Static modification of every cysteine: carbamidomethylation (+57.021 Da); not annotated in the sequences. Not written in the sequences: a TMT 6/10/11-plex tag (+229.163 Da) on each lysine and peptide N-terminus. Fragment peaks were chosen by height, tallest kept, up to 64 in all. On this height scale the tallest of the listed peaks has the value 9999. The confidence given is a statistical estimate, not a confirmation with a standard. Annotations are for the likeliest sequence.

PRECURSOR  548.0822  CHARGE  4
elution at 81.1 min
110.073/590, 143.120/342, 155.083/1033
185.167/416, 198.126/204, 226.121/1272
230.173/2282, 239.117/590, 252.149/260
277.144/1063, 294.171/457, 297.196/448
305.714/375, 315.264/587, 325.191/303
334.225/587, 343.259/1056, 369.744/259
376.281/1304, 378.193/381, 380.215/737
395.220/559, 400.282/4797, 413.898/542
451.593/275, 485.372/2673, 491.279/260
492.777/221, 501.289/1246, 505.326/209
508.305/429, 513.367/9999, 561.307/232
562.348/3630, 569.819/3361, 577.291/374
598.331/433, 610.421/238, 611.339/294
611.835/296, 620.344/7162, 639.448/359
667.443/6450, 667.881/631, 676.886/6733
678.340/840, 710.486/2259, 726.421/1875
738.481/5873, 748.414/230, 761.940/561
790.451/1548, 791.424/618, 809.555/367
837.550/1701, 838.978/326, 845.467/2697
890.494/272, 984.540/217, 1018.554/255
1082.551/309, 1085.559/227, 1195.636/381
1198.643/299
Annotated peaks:
y1: 376.281
y2: 505.326
y3: 562.348
y5: 748.414
y6: 845.467
y7++: 501.289
y8++: 569.819
y8+++: 380.215
y9++: 620.344
y9+++: 413.898
y10++: 676.886
y10+++: 451.593
y11++: 726.421
y12++: 761.940
y13++: 790.451
y14++: 838.978
b1: 343.259
b2: 400.282
b3: 513.367
b4: 610.421
b5: 667.443
b6: 738.481
b7: 837.550
y7-NH3: 984.540
y7-NH3++: 492.777
y8-NH3++: 561.307
y9-H2O++: 611.339
y9-NH3++: 611.835
y10-H2O++: 667.881
a1: 315.264
a3: 485.372
a5: 639.448
a6: 710.486
a7: 809.555
int PG: 155.083
int PGA: 226.121
int TH: 239.117
int HR: 294.171
int GLPG: 325.191
int THR: 395.220
int LTHR: 508.305
imm H: 110.073
cleaved tag: 230.173
Leading candidate: IGLPGAVLTHRPADGEK
Confidence: 99%
PTMs: only the fixed ones
Formula: C92[13C]8H167N25[15N]2O27
Calculated mass: 2188.2734 Da
Cleavages seen: 15 of 16
Protein's organism: Desulfitobacterium hafniense
Precursor neutral mass: 2188.300 Da
Order not fixed by the main ion series: A13-D14

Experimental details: The sample comes from Desulfitobacterium hafniense DCB-2. Experimental condition: strain: DCB-2; material: cells; extract: OFF-Gel peptide fraction; fraction: 09. Digestion of the proteins employed trypsin. Instrument: Orbitrap Fusion Lumos, HCD.